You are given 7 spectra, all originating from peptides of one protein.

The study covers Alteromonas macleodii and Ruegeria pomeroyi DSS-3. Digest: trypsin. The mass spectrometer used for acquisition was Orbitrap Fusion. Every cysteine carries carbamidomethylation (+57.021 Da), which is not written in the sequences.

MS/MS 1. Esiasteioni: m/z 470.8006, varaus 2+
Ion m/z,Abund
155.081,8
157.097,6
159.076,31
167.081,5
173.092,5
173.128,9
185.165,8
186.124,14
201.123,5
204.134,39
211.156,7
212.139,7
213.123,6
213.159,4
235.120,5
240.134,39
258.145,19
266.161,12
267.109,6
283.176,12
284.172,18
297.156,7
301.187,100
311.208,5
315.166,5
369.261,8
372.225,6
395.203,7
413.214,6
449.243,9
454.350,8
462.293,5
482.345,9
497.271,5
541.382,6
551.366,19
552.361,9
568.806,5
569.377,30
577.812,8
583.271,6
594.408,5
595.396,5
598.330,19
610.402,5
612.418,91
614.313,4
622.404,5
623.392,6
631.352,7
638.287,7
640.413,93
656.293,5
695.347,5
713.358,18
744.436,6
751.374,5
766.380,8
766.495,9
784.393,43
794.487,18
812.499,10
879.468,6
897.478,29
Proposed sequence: RVLISAPGK
Confidence: 99%
Matched peaks: 186.124 y2-H2O; 204.134 y2; 283.176 y3-H2O; 301.187 y3; 369.261 b3; 372.225 y4; 454.350 a4; 482.345 b4; 541.382 a5; 551.366 b5-H2O; 569.377 b5; 612.418 a6; 622.404 b6-H2O; 623.392 b6-NH3; 640.413 b6; 766.495 a8; 794.487 b8

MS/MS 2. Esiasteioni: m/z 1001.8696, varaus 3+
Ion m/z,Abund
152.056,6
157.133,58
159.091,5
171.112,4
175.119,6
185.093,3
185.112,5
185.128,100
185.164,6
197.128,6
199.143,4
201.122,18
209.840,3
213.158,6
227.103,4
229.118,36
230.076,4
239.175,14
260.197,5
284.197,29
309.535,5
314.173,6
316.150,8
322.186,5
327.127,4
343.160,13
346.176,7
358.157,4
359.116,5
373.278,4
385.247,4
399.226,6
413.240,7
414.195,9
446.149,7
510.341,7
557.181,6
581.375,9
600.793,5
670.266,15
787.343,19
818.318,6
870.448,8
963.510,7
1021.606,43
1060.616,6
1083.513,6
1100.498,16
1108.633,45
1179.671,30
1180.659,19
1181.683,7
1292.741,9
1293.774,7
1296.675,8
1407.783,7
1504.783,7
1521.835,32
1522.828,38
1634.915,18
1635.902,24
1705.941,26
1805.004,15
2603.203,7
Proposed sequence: ALVESGADDIEVVAINDLASPETLAHLLK
Confidence: 99%
Matched peaks: 157.133 a2; 171.112 int VA; 185.093 int SP; 185.128 b2; 185.164 int LV-CO; 199.143 int VV; 201.122 int VE-CO; 213.158 int LV; 227.103 int PE; 229.118 int VE; 230.076 int ND; 260.197 y2; 284.197 b3; 316.150 int VES; 322.186 int LAH; 343.160 int IND; 358.157 int DIE; 359.116 int GADD; 373.278 y3; 385.247 a4; 399.226 int EVVA; 413.240 b4; 414.195 int AIND; 510.341 y4; 581.375 y5; 1021.606 y9; 1100.498 b11; 1108.633 y10; 1179.671 y11; 1292.741 y12; 1407.783 y13; 1504.783 y14-NH3; 1521.835 y14; 1522.828 y14 M+1; 1634.915 y15; 1705.941 y16; 1805.004 y17

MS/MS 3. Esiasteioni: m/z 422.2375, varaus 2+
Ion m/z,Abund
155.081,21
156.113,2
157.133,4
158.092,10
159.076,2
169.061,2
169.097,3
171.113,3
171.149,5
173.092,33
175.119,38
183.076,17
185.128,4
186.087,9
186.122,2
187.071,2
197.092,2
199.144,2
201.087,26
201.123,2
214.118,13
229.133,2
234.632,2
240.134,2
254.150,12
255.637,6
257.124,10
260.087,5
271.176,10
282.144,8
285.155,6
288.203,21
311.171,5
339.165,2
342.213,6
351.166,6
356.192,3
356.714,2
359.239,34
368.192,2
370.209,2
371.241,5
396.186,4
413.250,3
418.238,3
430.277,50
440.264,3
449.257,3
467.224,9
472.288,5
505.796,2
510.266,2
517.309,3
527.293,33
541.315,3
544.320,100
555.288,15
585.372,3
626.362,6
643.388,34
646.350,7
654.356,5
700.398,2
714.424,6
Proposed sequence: EAVNAAIR
Confidence: 99%
Matched peaks: 157.133 int AI-CO; 158.092 y1-NH3; 171.113 int AV; 173.092 a2; 175.119 y1; 183.076 b2-H2O; 185.128 int AI; 186.087 int NA; 186.122 int VN-CO; 201.087 b2; 214.118 int VN; 257.124 int NAA; 271.176 y2-NH3; 282.144 b3-H2O; 285.155 int AVN; 288.203 y2; 342.213 y3-NH3; 356.192 int AVNA; 359.239 y3; 370.209 int NAAI; 396.186 b4-H2O; 413.250 y4-NH3; 430.277 y4; 467.224 b5-H2O; 527.293 y5-NH3; 544.320 y5; 626.362 y6-NH3; 643.388 y6; 714.424 y7

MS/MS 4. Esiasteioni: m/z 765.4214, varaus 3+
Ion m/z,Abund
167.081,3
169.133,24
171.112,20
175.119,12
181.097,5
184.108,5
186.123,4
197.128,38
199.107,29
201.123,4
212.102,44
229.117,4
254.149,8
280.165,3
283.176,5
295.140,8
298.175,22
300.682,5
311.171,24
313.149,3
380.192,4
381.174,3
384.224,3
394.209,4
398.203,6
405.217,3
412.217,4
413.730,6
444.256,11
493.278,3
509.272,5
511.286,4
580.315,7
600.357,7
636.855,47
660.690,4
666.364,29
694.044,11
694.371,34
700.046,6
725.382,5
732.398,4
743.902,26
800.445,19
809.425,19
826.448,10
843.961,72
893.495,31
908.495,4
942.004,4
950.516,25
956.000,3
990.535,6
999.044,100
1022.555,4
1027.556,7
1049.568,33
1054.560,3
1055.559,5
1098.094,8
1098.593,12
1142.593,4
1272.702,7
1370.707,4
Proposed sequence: VPTPNVSLVDLSFVPERPATR
Confidence: 99%
Matched peaks: 169.133 a2; 171.112 int PT-CO; 175.119 y1; 181.097 int PT-H2O; 184.108 int PN-CO; 197.128 b2; 199.107 int PT; 201.123 int SL; 212.102 int PN; 229.117 int DL; 280.165 b3-H2O; 295.140 int TPN-H2O; 298.175 b3; 300.682 y5^2; 311.171 int PNV; 313.149 int TPN; 398.203 int PNVS; 405.217 y7-NH3^2; 412.217 int TPNV; 413.730 y7^2; 444.256 y4; 509.272 b5; 511.286 int PNVSL; 580.315 y10^2; 600.357 y5; 636.855 y11^2; 666.364 y18^3; 694.371 y12^2; 700.046 y19^3; 732.398 y20^3; 743.902 y13^2; 800.445 y14^2; 809.425 y7-NH3; 826.448 y7; 843.961 y15^2; 893.495 y16^2; 908.495 y8-NH3; 942.004 y17-NH3^2; 950.516 y17^2; 990.535 y18-NH3^2; 999.044 y18^2; 1022.555 b10; 1049.568 y19^2; 1055.559 y9-NH3; 1098.094 y20^2; 1098.593 y20^2 M+1; 1142.593 y10-NH3; 1272.702 y11; 1370.707 y12-NH3

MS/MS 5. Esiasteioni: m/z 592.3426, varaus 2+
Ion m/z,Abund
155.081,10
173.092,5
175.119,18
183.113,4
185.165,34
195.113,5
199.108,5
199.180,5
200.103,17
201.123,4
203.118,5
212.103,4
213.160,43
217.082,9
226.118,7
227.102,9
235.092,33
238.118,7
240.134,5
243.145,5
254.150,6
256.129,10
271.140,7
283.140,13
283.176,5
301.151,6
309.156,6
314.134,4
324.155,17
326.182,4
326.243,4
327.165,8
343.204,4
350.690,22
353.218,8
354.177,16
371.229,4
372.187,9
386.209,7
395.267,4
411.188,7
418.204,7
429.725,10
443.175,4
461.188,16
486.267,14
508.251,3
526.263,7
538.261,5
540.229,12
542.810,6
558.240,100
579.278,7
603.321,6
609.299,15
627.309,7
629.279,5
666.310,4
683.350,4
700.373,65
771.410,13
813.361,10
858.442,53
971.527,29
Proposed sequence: VLISAPGKGADR
Confidence: 99%
Matched peaks: 155.081 int PG; 175.119 y1; 183.113 int IS-H2O; 185.165 a2; 201.123 int IS; 213.160 b2; 226.118 int APG; 238.118 int SAP-H2O; 243.145 int GKG; 256.129 int SAP; 283.176 int PGK; 326.243 b3; 350.690 y7^2; 386.209 y8^2; 395.267 b4-H2O; 418.204 y4; 429.725 y9^2; 486.267 y10^2; 526.263 int PGKGAD; 542.810 y11^2; 603.321 y6; 683.350 y7-NH3; 700.373 y7; 771.410 y8; 858.442 y9; 971.527 y10
Likely interfering peptide: AGAATPSAPPESE/2 at m/z 592.77, with 200.103 b3; 235.092 y2; 271.140 b4; 372.187 b5; 461.188 y4; 558.240 y5; 627.309 b8; 629.279 y6; 813.361 y8

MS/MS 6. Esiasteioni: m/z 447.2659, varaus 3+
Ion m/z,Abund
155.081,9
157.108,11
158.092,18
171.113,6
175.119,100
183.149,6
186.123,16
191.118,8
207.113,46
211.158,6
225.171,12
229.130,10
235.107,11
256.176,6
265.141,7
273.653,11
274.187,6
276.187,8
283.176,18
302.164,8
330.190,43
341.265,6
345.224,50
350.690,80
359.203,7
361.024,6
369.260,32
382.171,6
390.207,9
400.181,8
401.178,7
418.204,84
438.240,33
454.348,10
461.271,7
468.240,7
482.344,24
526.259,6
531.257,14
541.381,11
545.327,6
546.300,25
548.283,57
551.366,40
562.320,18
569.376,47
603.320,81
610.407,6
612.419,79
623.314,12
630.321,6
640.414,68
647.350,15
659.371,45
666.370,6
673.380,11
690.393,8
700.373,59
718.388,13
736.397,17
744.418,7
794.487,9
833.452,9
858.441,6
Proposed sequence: RVLISAPGKGADR
Confidence: 99%
Matched peaks: 155.081 int PG; 157.108 y1-H2O; 158.092 y1-NH3; 175.119 y1; 186.123 int GK; 256.176 b2; 265.141 y5-NH3^2; 273.653 y5^2; 276.187 b5-H2O^2; 283.176 int PGK; 302.164 y6^2; 341.265 a3; 350.690 y7^2; 369.260 b3; 401.178 y4-NH3; 418.204 y4; 454.348 a4; 482.344 b4; 526.259 int PGKGAD; 541.381 a5; 546.300 y5; 551.366 b5-H2O; 569.376 b5; 603.320 y6; 612.419 a6; 640.414 b6; 700.373 y7; 794.487 b8; 858.441 y9
Likely interfering peptide: RLYDVAR/2 at m/z 446.75, with 345.224 y3; 548.283 b4; 623.314 y5; 647.350 b5; 718.388 b6; 736.397 y6

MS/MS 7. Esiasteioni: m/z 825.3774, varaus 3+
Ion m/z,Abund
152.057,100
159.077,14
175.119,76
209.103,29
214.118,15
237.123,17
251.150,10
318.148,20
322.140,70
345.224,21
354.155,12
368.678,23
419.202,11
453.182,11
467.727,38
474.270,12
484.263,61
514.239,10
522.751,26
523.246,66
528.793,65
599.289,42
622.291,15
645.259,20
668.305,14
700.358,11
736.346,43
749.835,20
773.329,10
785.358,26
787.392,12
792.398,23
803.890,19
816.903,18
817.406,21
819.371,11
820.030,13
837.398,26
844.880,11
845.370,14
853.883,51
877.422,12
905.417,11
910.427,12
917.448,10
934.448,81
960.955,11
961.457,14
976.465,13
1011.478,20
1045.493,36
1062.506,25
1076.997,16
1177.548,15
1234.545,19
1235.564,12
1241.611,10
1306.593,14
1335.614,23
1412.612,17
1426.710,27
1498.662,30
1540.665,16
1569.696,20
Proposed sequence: TGYMTTIHAYTGDQPTHDTAHR
Confidence: 99%
Matched peaks: 159.077 b2; 175.119 y1; 209.103 int HA; 251.150 int IH; 322.140 b3; 368.678 y6^2; 419.202 y7^2; 453.182 b4; 467.727 y8^2; 484.263 y4; 522.751 y9-H2O^2; 523.246 y9-NH3^2; 599.289 y5; 668.305 y12^2; 736.346 y6; 749.835 y13^2; 785.358 y14^2; 819.371 b15^2; 837.398 y7; 844.880 y15-H2O^2; 845.370 y15-NH3^2; 853.883 y15^2; 877.422 a8; 905.417 b8; 910.427 y16^2; 934.448 y8; 960.955 y17^2; 961.457 y17^2 M+1; 976.465 b9; 1011.478 y18^2; 1045.493 y9-NH3; 1062.506 y9; 1076.997 y19^2; 1177.548 y10; 1234.545 y11; 1335.614 y12; 1412.612 b13; 1498.662 y13; 1540.665 b14; 1569.696 y14

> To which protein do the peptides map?
Glyceraldehyde-3-phosphate dehydrogenase (gap-1, Q5LVK0, Ruegeria pomeroyi).

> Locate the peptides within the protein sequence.
ALVESGADDIEVVAINDLASPETLAHLLK (20-48), RVLISAPGK (116-124), RVLISAPGKGADR (116-128), VLISAPGKGADR (117-128), TGYMTTIHAYTGDQPTHDTAHR (171-192), VPTPNVSLVDLSFVPERPATR (233-253), EAVNAAIR (254-261).

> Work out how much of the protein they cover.
93 of 341 residues; coverage 27%.